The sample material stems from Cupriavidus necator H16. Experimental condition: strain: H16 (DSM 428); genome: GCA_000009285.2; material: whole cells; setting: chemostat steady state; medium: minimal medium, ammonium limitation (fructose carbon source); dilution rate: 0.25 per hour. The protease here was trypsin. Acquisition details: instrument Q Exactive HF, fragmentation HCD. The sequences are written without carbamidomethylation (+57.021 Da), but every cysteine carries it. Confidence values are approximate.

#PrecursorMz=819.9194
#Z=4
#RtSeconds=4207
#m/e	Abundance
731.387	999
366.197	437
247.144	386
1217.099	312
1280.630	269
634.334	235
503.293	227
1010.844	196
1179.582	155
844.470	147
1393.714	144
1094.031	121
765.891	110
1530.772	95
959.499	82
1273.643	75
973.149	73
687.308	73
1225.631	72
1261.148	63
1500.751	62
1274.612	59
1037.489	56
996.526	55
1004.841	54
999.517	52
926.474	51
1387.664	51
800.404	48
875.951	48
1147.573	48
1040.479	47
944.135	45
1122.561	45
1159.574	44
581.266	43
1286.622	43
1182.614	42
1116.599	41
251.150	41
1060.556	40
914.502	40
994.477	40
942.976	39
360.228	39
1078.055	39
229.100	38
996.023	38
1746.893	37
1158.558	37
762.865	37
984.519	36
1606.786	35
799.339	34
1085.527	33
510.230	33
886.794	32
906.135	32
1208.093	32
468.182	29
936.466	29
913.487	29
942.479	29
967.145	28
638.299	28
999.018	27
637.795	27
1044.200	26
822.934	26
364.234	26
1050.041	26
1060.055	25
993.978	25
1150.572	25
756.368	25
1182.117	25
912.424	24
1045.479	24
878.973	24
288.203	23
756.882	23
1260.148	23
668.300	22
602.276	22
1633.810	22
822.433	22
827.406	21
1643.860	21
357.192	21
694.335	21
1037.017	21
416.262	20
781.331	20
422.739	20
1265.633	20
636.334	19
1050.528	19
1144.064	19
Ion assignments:
288.203,y2
416.262,y3
503.293,y4
634.334,y5
731.387,y6
366.197,y6^2
844.470,y7
422.739,y7^2
959.499,y8
1122.561,y9
1179.582,y10
1280.630,y11
1393.714,y12
1530.772,y13
765.891,y13^2
1643.860,y14
822.433,y14^2
878.973,y15^2
996.023,y17^2
1060.055,y18^2
1116.599,y19^2
1182.117,y20^2
1225.631,y21^2
1261.148,y22^2
886.794,y23^3
944.135,y25^3
973.149,y26^3
1010.844,y27^3
247.144,b2
360.228,b3
756.368,b7
827.406,b8
1045.479,b10
1158.558,b11
1286.622,b12
1633.810,b15
1746.893,b16
942.479,b17^2
999.018,b18^2
1078.055,b20^2
1217.099,b22^2
1273.643,b23^2
357.192,y6-H2O^2
756.882,y13-H2O^2
602.276,b6-NH3
1150.572,b21-H2O^2
1208.093,b22-H2O^2
229.100,PM internal
251.150,LH internal
364.234,LLH internal
822.934,y14^2 M+1
942.976,b17^2 M+1
996.526,y17^2 M+1
999.517,b18^2 M+1
1060.556,y18^2 M+1
1182.614,y20^2 M+1
Ranking: {"FVLSN[Deamidated]GHASMLQYALLHLTGYDLPMSQLR": 0.90}
Mods: deamidation on N5; Molecular formula: C148H230N38O42S2; Calculated monoisotopic mass: 3275.6471 Da; Mass error: +0.4 ppm; Bonds covered: 24 of 28